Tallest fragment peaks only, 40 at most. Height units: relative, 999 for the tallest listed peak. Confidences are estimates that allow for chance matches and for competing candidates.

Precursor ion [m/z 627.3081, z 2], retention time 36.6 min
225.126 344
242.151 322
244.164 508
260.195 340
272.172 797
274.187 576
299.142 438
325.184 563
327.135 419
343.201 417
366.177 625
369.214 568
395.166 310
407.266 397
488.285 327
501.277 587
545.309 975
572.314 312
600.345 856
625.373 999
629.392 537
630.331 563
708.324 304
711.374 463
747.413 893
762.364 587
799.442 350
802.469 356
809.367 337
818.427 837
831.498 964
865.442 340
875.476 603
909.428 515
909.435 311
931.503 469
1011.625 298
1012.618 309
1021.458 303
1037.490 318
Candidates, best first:
* AFC(cam)QFVTGAPR 99%
Modifications: carbamidomethylation on C3
Molecular formula: C56H84N16O15S
Precursor error: -0.5 ppm
Annotated peaks:
y7: 747.413
y6: 600.345
y2: 272.172
y8: 875.476
y5: 501.277

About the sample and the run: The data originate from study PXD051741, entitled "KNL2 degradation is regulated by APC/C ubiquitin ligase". This sample is of Arabidopsis thaliana origin. Experimental condition: extract: IgG bead affinity purification, in-gel tryptic digest. The peptides result from digestion with trypsin. Source instrument: maXis.